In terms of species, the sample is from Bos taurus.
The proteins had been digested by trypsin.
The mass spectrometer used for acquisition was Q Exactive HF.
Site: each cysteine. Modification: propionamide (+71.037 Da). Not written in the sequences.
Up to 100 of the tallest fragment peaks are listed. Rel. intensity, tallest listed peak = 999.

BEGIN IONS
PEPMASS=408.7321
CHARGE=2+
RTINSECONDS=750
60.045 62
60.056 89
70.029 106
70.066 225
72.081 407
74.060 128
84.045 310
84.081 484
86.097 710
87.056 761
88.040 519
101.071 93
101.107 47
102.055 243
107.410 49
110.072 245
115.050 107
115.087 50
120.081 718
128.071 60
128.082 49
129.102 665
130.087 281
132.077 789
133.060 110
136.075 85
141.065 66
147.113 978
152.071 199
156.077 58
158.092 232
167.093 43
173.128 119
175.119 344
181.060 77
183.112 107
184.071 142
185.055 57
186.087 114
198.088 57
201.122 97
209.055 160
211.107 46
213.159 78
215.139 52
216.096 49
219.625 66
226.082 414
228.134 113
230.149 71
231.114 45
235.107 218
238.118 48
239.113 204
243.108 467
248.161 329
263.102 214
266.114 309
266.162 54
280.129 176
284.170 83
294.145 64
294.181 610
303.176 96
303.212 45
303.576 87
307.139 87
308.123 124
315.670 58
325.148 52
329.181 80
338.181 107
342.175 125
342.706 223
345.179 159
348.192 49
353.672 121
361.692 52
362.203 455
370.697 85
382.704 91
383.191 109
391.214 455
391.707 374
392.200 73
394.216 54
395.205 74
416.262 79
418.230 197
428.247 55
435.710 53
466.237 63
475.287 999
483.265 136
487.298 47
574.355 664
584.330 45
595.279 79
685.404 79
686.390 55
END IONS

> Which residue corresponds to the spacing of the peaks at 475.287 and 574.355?
The spacing comes out at 99.068. That corresponds to valine (V), residue mass 99.068.

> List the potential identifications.
* NQVLNTK, probability 0.99

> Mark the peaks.
y4 475.287
y1 147.113
a1 87.056
Imm-L/I 86.097
y1-H2O 129.102
y5 574.355
Imm-K-NH3 84.081
b2 243.108
y3 362.203
b2-NH3 226.082
Imm-V 72.081
y2 248.161
Imm-Q-NH3 84.045
y1-NH3 130.087
y6-H2O++ 342.706
y3-NH3 345.179
Imm-T 74.060
b3 342.175
Imm-Q 101.071
int. LNT 329.181
y2-H2O 230.149
int. VLNT 428.247
b3-NH3 325.148
Imm-K 101.107

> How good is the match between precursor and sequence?
Error in ppm: -0.6 (calculated m/z 408.7323).